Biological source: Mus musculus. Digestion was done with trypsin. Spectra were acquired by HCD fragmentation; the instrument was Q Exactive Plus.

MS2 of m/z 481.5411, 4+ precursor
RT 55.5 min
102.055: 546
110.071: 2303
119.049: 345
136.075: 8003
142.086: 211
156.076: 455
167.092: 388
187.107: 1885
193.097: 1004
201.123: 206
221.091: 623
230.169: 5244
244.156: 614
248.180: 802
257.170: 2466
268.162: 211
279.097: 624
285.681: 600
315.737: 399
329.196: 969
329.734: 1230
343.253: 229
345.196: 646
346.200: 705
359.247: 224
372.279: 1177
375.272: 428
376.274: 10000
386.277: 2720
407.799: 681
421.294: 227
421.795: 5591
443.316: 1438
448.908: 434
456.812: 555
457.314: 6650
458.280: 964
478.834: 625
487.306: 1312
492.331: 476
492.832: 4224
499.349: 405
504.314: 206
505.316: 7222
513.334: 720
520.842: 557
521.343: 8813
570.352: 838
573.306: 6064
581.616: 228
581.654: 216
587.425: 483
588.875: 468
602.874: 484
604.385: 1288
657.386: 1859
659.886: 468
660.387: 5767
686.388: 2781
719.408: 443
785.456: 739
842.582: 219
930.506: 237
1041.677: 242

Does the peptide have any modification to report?
Yes - a TMT 6/10/11-plex tag on the N-terminus, a TMT 6/10/11-plex tag on K1 and a TMT 6/10/11-plex tag on K12.

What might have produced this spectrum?
[+229.1629]-K[+229.1629]ALAAAGYDVEK[+229.1629] (near certain)

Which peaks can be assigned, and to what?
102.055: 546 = immonium E
110.071: 2303 = ?
119.049: 345 = ?
136.075: 8003 = immonium Y
142.086: 211 = ?
156.076: 455 = ?
167.092: 388 = ?
187.107: 1885 = ?
193.097: 1004 = GY-28 internal
201.123: 206 = ?
221.091: 623 = GY internal
230.169: 5244 = intact tag
244.156: 614 = y2-18^2
248.180: 802 = ?
257.170: 2466 = ?
268.162: 211 = ?
279.097: 624 = YD internal
285.681: 600 = ?
315.737: 399 = ?
329.196: 969 = ?
329.734: 1230 = b2^2
343.253: 229 = ?
345.196: 646 = ?
346.200: 705 = ?
359.247: 224 = y1-17
372.279: 1177 = ?
375.272: 428 = ?
376.274: 10000 = y1
386.277: 2720 = b3^2
407.799: 681 = ?
421.294: 227 = ?
421.795: 5591 = b4^2
443.316: 1438 = ?
448.908: 434 = ?
456.812: 555 = ?
457.314: 6650 = b5^2
458.280: 964 = ?
478.834: 625 = ?
487.306: 1312 = y2-18
492.331: 476 = ?
492.832: 4224 = b6^2
499.349: 405 = ?
504.314: 206 = ?
505.316: 7222 = y2
513.334: 720 = ?
520.842: 557 = ?
521.343: 8813 = b7^2
570.352: 838 = ?
573.306: 6064 = ?
581.616: 228 = ?
581.654: 216 = ?
587.425: 483 = b1
588.875: 468 = ?
602.874: 484 = b8^2
604.385: 1288 = y3
657.386: 1859 = ?
659.886: 468 = ?
660.387: 5767 = b9^2
686.388: 2781 = ?
719.408: 443 = y4
785.456: 739 = ?
842.582: 219 = b4
930.506: 237 = ?
1041.677: 242 = b7

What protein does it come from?
Histone H1.2 (H1-2, P15864), residues 64 to 75 (not unique: other genes encoding it, 4).

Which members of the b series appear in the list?
b1, b2, b3, b4, b5, b6, b7, b8 and b9.